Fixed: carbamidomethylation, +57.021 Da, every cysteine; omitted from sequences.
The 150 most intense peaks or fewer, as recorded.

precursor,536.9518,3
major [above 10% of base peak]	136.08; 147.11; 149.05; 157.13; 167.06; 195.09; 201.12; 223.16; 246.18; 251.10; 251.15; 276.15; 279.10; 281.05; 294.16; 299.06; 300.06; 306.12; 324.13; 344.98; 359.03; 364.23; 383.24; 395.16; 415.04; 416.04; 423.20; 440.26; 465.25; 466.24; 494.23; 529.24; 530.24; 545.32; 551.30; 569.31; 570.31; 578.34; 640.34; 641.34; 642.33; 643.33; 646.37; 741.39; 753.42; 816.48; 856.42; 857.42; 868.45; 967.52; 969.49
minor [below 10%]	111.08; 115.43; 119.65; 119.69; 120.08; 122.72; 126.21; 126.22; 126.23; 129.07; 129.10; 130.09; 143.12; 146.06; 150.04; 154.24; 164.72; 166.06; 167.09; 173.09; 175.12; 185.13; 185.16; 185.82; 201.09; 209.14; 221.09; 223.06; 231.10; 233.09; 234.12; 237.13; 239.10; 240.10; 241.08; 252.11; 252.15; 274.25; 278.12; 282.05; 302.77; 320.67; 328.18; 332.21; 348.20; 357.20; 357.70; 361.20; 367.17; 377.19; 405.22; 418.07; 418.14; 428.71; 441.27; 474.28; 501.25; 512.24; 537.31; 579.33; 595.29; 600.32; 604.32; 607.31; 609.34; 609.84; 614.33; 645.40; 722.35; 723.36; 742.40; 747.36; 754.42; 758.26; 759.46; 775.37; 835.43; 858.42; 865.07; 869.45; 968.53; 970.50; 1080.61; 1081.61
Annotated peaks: 147.11 y1; 246.18 y2; 383.24 y3; 440.26 y4; 569.31 y5; 640.34 y6; 320.67 y6 2+; 753.42 y7; 868.45 y8; 967.52 y9; 1080.61 y10; 609.34 y11 2+; 279.10 b2; 529.24 b4; 642.33 b5; 741.39 b6; 856.42 b7; 428.71 b7 2+; 969.49 b8; 129.10 y1-H2O; 130.09 y1-NH3; 551.30 y5-H2O; 276.15 y5-H2O 2+; 600.32 y11-H2O 2+; 251.10 a2; 501.25 a4; 614.33 a5; 157.13 int LA-CO; 167.09 int GH-CO; 173.09 int AE-CO; 185.13 int LA; 195.09 int GH; 201.09 int AE; 209.14 int HV-CO; 223.16 int IH-CO; 237.13 int HV; 251.15 int IH; 294.16 int GHV; 306.12 int EGH-H2O; 324.13 int EGH; 364.23 int IHI; 423.20 int EGHV; 465.25 int HIVD; 136.08 imm(Y); 252.11 a2 13C; 252.15 int IH 13C; 441.27 y4 13C; 570.31 y5 13C; 609.84 y11 2+ 13C; 641.34 y6 13C; 643.33 b5 13C; 742.40 b6 13C; 754.42 y7 13C; 857.42 b7 13C; 858.42 b7 13C2; 869.45 y8 13C; 968.53 y9 13C; 970.50 b8 13C; 1081.61 y10 13C
First choice: DYIHIVDLAEGHVK - 99%
Molecular formula: C73H113N19O22; Calculated mass: 1607.8308 Da; Matched intensity: 64%; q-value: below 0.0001; From protein: UDP-glucose 4-epimerase (Gale, Q9W0P5); Measured neutral mass: 1607.834 Da
Another precursor seems to contribute: EEGLTALWR (2+), giving 175.12 y1; 361.20 y2; 474.28 y3; 530.24 b5; 545.32 y4; 646.37 y5; 759.46 y6; 816.48 y7

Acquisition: Organism: Drosophila melanogaster. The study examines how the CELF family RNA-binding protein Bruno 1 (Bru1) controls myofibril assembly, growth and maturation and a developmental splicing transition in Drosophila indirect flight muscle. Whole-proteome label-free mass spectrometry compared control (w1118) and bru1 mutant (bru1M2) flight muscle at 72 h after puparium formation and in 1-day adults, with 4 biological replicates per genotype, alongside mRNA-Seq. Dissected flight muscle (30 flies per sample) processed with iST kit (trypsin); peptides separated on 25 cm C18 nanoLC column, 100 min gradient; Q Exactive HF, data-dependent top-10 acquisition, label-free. The protease used was trypsin. Mass spectrometer: Q Exactive HF. Fragmentation method: HCD.